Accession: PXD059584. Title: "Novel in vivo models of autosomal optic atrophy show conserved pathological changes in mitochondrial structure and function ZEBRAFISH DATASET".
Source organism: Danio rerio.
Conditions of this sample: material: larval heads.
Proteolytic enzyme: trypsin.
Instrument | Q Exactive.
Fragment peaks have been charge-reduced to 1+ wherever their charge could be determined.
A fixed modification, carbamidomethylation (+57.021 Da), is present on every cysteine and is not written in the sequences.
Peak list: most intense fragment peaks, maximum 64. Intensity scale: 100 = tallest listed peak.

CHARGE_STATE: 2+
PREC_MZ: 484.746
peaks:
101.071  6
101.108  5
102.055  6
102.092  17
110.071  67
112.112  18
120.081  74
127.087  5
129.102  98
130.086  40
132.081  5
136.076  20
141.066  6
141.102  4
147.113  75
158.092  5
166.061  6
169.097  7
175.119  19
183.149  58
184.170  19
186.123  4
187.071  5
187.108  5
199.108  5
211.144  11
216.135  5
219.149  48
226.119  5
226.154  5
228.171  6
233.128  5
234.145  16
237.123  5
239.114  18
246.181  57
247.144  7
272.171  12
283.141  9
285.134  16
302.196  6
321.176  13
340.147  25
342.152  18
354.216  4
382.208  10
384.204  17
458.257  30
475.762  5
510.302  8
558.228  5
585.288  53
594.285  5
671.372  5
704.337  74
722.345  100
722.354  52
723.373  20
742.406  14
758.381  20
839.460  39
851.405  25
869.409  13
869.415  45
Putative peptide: VFHTYSSK
How sure: 0.99
Modifications: none | Formula: C45H65N11O13 | Monoisotopic mass: 967.4763 Da | Share of listed intensity explained: 58% | Bonds covered: 6 of 7 | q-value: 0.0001 | From protein: Protein S100-A1 isoform X1 (s100a1, A0AC58HGB7) | Position in protein: 15-22 | Species: Danio rerio | Neutral mass: 967.477 Da
Matched peaks: 147.113 (y1) | 234.145 (y2) | 321.176 (y3) | 585.288 (y5) | 722.345 (y6) | 869.415 (y7) | 247.144 (b2) | 384.204 (b3) | 129.102 (y1-H2O) | 130.086 (y1-NH3) | 216.135 (y2-H2O) | 704.337 (y6-H2O) | 851.405 (y7-H2O) | 219.149 (a2) | 239.114 (int. HT) | 285.134 (int. FH) | 101.108 (immonium K) | 110.071 (immonium H) | 120.081 (immonium F) | 136.076 (immonium Y)